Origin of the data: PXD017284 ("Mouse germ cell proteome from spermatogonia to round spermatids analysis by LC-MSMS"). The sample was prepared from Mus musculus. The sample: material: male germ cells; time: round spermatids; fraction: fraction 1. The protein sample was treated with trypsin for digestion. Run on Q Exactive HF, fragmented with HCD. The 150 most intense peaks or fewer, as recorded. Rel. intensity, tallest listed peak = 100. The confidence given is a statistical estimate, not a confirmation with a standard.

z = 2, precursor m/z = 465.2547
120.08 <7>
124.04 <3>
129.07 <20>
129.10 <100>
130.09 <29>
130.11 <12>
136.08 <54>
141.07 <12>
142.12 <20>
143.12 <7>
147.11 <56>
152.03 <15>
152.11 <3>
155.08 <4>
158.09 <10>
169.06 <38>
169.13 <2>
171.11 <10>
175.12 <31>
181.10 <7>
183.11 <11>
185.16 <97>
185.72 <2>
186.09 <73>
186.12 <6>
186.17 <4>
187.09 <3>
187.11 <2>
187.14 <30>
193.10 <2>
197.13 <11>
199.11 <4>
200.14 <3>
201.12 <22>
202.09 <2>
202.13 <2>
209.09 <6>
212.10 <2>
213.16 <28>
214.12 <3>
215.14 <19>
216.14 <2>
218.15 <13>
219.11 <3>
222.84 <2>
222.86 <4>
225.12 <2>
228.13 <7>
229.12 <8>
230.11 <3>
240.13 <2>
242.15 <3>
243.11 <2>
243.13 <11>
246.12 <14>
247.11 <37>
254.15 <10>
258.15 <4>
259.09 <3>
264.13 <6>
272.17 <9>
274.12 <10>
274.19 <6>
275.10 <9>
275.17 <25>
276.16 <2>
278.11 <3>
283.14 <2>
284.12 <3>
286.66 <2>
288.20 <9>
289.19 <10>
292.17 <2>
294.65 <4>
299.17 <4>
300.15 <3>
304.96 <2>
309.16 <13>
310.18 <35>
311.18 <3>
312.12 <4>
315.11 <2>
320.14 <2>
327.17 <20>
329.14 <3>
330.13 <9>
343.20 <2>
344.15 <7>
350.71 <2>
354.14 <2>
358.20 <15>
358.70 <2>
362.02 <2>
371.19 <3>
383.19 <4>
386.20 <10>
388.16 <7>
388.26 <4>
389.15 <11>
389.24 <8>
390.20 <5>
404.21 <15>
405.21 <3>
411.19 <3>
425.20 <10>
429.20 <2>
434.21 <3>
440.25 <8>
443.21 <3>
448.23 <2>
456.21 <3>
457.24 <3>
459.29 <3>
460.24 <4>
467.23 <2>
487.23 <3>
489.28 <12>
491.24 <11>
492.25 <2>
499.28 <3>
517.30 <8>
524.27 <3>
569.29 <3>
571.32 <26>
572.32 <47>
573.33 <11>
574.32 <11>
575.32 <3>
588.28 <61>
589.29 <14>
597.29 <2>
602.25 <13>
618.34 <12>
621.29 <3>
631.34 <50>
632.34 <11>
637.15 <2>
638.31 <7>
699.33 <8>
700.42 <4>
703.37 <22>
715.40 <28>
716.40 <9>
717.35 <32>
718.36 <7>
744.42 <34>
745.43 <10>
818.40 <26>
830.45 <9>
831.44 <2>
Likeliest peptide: GQLGGIEGAK (confident, 99%)
Modified residues: none
Theoretical neutral mass: 928.4978 Da
Error: -3.2 ppm
Intensity explained: 32%
Backbone bonds with an ion: 8 of 9
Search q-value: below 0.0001
Order not shown by the fragments: G1-Q2
Labelled peaks:
147.11	y1
218.15	y2
275.17	y3
404.21	y4
517.30	y5
574.32	y6
631.34	y7
744.42	y8
186.09	b2
299.17	b3
129.10	y1-H2O
130.09	y1-NH3
200.14	y2-H2O
201.12	y2-NH3
258.15	y3-NH3
386.20	y4-H2O
499.28	y5-H2O
169.06	b2-NH3
638.31	b7-NH3
158.09	a2
228.13	LGG internal
300.15	GIE internal
371.19	IEGA internal
130.11	y1-H2O isotope
187.09	b2 isotope
202.13	y2-NH3 isotope
405.21	y4 isotope
632.34	y7 isotope
745.43	y8 isotope
Likely interfering peptide: IDDVVNTR, 2+, precursor 466.24. Ions: y1 175.12, b2 229.12, b3 344.15, b4 443.21, y4 489.28, y6 703.37, y7 818.40